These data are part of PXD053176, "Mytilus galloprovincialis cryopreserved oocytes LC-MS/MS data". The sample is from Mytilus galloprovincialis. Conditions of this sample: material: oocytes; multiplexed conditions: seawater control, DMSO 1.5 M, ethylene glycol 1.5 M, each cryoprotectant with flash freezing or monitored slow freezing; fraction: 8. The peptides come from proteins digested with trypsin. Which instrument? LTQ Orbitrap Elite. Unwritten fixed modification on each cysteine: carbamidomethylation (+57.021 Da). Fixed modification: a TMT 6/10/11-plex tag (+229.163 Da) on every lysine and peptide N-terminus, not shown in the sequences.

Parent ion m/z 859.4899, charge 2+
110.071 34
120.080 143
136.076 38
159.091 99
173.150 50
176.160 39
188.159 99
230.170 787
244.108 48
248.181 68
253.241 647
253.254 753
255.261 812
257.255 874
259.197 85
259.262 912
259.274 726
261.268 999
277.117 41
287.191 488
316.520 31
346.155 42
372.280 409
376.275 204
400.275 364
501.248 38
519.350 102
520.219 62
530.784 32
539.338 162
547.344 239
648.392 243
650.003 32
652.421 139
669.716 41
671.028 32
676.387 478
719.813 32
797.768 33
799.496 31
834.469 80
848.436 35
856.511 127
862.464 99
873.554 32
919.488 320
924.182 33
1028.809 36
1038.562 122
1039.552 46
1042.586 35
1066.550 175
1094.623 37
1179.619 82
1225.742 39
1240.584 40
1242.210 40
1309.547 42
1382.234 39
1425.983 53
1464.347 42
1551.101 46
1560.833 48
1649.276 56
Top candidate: GIFEWGFLYK
Probability correct: 99%
PTMs: only the fixed ones
Precursor mass error: +0.4 ppm
Share of listed intensity explained: 41%
Bonds covered: 9 of 9
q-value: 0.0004
Precursor neutral mass: 1716.965 Da
Annotated peaks:
* 376.275 = y(1)
* 539.338 = y(2)
* 652.421 = y(3)
* 799.496 = y(4)
* 856.511 = y(5)
* 1042.586 = y(6)
* 287.191 = b(1)
* 400.275 = b(2)
* 547.344 = b(3)
* 676.387 = b(4)
* 862.464 = b(5)
* 919.488 = b(6)
* 1066.550 = b(7)
* 259.197 = a(1)
* 372.280 = a(2)
* 519.350 = a(3)
* 648.392 = a(4)
* 834.469 = a(5)
* 1038.562 = a(7)
* 520.219 = FEWG internal
* 120.080 = immonium F
* 136.076 = immonium Y
* 159.091 = immonium W
* 230.170 = cleaved tag